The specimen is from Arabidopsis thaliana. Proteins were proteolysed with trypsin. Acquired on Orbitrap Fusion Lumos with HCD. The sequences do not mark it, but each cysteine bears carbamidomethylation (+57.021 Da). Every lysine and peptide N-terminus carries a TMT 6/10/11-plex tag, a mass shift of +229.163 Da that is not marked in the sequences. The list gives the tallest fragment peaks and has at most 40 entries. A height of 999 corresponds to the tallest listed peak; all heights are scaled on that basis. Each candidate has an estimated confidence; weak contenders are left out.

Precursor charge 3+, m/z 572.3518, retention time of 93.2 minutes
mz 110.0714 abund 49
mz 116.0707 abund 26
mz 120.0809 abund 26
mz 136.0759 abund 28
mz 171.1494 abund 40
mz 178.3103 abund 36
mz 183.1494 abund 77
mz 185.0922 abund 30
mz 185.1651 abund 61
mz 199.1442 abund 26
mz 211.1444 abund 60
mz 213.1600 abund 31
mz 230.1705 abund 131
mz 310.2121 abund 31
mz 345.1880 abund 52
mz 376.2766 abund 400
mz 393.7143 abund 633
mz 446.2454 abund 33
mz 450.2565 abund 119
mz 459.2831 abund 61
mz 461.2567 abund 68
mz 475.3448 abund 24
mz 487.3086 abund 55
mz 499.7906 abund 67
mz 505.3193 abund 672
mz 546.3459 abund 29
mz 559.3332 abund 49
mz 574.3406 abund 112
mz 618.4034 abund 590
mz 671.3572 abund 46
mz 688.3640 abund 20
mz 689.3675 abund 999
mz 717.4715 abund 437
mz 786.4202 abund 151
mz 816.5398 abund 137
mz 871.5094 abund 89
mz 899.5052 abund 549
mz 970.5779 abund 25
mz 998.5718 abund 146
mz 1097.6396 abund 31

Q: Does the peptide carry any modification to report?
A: None.

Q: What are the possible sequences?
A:
#1 GSSIDPLVVLEK (very high)

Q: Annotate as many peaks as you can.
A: 171.1494 = VV-28 internal, 183.1494 = PL-28 internal, 185.1651 = LV-28 internal, 199.1442 = VV internal, 211.1444 = PL internal, 213.1600 = LV internal, 230.1705 = whole tag, 310.2121 = PLV internal, 376.2766 = y1, 461.2567 = b3, 487.3086 = y2-18, 505.3193 = y2, 546.3459 = a4, 574.3406 = b4, 618.4034 = y3, 671.3572 = b5-18, 689.3675 = b5, 717.4715 = y4, 786.4202 = b6, 816.5398 = y5, 871.5094 = a7, 899.5052 = b7, 970.5779 = a8, 998.5718 = b8, 1097.6396 = b9

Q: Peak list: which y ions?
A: y1, y2, y3, y4 and y5.

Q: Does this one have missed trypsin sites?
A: The peptide contains none.